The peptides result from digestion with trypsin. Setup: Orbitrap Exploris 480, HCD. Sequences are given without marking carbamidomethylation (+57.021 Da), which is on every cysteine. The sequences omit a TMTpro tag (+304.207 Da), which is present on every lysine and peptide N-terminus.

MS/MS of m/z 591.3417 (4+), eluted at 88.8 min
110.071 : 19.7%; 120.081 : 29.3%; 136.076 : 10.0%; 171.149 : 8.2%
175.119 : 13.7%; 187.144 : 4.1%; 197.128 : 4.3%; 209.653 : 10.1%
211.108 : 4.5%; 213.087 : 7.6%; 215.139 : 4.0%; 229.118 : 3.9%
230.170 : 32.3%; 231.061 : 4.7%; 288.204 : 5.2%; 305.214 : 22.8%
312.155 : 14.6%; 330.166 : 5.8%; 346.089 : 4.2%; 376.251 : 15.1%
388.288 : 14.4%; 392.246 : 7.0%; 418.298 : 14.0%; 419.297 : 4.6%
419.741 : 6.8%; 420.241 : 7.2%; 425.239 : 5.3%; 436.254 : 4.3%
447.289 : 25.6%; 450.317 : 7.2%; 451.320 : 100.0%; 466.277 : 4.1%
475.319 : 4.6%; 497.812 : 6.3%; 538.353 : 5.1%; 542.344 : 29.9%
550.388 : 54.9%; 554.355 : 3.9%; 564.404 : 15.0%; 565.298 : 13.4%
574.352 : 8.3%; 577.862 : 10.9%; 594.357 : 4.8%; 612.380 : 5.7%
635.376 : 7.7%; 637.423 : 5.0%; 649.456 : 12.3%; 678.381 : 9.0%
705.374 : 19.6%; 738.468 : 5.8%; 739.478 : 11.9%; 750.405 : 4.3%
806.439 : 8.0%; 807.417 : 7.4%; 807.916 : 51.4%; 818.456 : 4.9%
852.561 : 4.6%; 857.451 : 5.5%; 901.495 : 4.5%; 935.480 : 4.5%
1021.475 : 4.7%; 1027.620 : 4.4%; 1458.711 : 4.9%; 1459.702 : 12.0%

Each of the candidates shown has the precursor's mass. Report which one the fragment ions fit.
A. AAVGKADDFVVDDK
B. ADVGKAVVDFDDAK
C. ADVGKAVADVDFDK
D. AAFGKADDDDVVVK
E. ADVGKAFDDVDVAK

Result: D, AAFGKADDDDVVVK. Tally of matched b and y ions: 3 for A, 2 for B, 2 for C, 12 for D and 2 for E.

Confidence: firm
Identified fragments: y1 451.320, y2 550.388, y3 649.456, b1 376.251, b2 447.289, b3 594.357, b5++ 542.344, b6++ 577.862, b7++ 635.376, b9++ 750.405, b10++ 807.916, b11++ 857.451, a2 419.297, DD internal 231.061, DDD internal 346.089, immonium F 120.081, whole tag 305.214